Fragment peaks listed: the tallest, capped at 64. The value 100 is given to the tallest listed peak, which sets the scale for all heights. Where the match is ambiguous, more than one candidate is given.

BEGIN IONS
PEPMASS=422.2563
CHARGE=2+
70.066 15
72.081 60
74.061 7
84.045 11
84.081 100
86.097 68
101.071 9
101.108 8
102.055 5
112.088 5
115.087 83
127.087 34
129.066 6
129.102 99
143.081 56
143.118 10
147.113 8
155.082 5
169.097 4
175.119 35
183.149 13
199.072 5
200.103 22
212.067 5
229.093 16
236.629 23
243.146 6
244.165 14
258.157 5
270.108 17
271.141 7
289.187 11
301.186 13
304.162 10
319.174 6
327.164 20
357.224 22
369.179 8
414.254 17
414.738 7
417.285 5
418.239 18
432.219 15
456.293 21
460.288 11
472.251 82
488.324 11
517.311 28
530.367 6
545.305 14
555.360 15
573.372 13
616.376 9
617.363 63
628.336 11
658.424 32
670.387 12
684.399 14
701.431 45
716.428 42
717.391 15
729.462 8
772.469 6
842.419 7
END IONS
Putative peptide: AAGAIK(carb)AAK [probable, 90%]
Modified residues: carbamylation on K6
Precursor error: +0.8 ppm
Intensity explained: 41%
Bonds covered: 7 of 8
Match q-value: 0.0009
Species: Pseudomonas aeruginosa
Neutral mass: 842.498 Da
Order not fixed by the main ion series: none
Labelled peaks: immonium K-NH3 84.081; y1-H2O 129.102; a2 115.087; immonium L/I 86.097; b2 143.081; y7 701.431; b3 200.103; y7-NH3 684.399; y5 573.372; y4 460.288; y3 289.187; immonium K 101.108; y1 147.113; b4 271.141; a4 243.146; y8 772.469

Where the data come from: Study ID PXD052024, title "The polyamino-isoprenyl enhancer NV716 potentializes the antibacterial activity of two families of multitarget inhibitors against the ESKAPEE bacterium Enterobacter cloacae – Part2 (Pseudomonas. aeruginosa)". The sample was obtained from Pseudomonas aeruginosa BWHPSA046. Recorded for this sample: strain: PAO1; material: total cell lysate; extract: streptavidin enrichment of desthiobiotin-clicked proteins. The digest was prepared with trypsin. The measurements were made on Q Exactive Plus. Fragments with a clear isotope pattern were recalculated as singly charged ions.